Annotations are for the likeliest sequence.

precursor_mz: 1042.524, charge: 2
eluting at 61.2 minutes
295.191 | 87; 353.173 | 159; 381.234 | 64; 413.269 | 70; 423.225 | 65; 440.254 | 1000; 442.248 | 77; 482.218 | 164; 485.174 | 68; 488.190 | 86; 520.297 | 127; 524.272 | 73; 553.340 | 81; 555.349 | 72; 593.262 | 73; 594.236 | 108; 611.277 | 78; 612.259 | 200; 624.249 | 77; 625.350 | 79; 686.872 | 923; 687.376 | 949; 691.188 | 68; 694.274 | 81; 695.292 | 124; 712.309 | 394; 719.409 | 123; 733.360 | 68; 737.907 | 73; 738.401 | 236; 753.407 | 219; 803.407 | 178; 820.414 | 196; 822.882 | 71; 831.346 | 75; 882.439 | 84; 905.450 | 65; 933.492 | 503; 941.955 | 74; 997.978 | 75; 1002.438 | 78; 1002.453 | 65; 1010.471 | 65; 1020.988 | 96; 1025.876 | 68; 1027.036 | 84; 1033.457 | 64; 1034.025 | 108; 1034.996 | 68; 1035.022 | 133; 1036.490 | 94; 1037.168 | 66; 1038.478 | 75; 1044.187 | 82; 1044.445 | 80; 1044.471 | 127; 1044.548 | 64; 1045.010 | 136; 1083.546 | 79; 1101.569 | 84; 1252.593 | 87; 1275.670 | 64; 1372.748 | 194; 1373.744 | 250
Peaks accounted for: 353.173: b3, 423.225: y4-NH3, 440.254: y4, 482.218: b4, 488.190: internal QEET, 553.340: y5, 593.262: b5-H2O, 594.236: b5-NH3, 625.350: internal PLTEAL, 686.872: y14 2+, 687.376: y14 2+ isotope, 695.292: b6-NH3, 712.309: b6, 753.407: y7, 1002.453: b10-H2O, 1034.025: precursor-NH3 2+, 1275.670: y13, 1372.748: y14, 1373.744: y14 isotope
Putative peptide: [-17.0265]-QLQEETPPGGPLTEALPPAR (confidence 90%)
Elemental formula: C92H146N24O31 | Theoretical neutral mass: 2083.0586 Da | Intensity explained: 53% | Measured neutral mass: 2083.033 Da

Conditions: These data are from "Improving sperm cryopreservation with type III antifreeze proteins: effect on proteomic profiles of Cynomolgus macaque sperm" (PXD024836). Sample details: organism: Macaca fascicularis; material: sperm. Protease for the digest: trypsin. Run on timsTOF Pro.